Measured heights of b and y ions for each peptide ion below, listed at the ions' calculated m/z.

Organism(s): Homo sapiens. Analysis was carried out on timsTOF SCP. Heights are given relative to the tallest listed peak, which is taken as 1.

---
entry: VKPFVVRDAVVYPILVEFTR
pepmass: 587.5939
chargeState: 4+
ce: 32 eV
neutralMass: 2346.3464
mz: [423.235,552.278,556.335,605.869,651.346,687.401,764.430,974.567,1111.662]
abundance: [0.622,1.000,0.784,0.324,0.757,0.865,0.667,0.532,0.541]
label: ["y3","y4","b10^2+","b11^2+","y5","b12^2+","y6","y8","b10"]

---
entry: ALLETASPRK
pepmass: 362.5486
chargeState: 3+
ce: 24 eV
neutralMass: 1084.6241
mz: [330.195,394.717,451.259,507.801,528.303,659.383]
abundance: [0.542,0.884,1.000,0.663,0.305,0.342]
label: ["y6^2+","y7^2+","y8^2+","y9^2+","b5","y6"]

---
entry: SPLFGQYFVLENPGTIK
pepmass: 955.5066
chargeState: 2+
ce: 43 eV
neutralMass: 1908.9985
mz: [260.197,298.176,445.245,502.266,515.319,629.362,630.325,758.404,793.388,871.488,940.456,970.557,1117.625,1408.747]
abundance: [0.086,1.000,0.383,0.797,0.445,0.531,0.578,0.586,0.398,0.406,0.508,0.375,0.727,0.508]
label: ["y2","b3","b4","b5","y5","y6","b6","y7","b7","y8","b8","y9","y10","y12"]

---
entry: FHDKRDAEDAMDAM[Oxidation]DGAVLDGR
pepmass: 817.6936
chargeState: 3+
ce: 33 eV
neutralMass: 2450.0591
mz: [347.167,460.251,557.749,559.320,593.268,658.788,687.378,716.302,802.405,825.338,882.851,1020.478]
abundance: [0.090,0.776,1.000,0.507,0.299,0.836,0.396,0.702,0.709,0.679,0.455,0.589]
label: ["y3","y4","b9^2+","y5","b10^2+","b11^2+","y7","b12^2+","y8","b14^2+","b15^2+","y10"]